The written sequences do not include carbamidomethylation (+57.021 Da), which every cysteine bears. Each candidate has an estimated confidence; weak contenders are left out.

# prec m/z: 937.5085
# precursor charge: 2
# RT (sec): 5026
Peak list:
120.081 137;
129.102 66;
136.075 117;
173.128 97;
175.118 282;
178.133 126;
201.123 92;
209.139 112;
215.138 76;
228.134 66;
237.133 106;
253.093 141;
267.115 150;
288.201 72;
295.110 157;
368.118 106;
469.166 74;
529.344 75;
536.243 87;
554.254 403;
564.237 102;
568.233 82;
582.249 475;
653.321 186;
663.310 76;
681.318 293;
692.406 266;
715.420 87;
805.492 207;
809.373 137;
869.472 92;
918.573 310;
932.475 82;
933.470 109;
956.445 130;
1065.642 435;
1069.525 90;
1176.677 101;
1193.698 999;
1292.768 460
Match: LTDDHVQFLIYQILR
P(correct): 99%
Also possible: none in contention
Modified residues: none; Calculated mass: 1873.0098 Da; Error: -3.9 ppm; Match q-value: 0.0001; Protein's organism: Mus musculus
Identified fragments: {"120.08": "Imm-F", "136.08": "Imm-Y", "175.12": "y1", "209.14": "internal HV-CO", "215.14": "b2", "228.13": "internal VQ", "237.13": "internal HV", "253.09": "internal DH", "288.20": "y2", "368.12": "internal DDH", "469.17": "internal TDDH", "529.34": "y4", "554.25": "a5", "564.24": "b5-H2O", "582.25": "b5", "653.32": "a6", "663.31": "b6-H2O", "681.32": "b6", "692.41": "y5", "715.42": "y11^2+", "805.49": "y6", "809.37": "b7", "918.57": "y7", "956.45": "b8", "1065.64": "y8", "1069.53": "b9", "1176.68": "y9-NH3", "1193.70": "y9", "1292.77": "y10"}

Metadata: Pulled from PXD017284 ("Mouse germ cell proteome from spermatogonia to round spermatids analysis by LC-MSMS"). Taxonomy: Mus musculus. Sample conditions: material: male germ cells; fraction: fraction 5. Protease used: trypsin. Instrument: Q Exactive HF (fragmentation by HCD).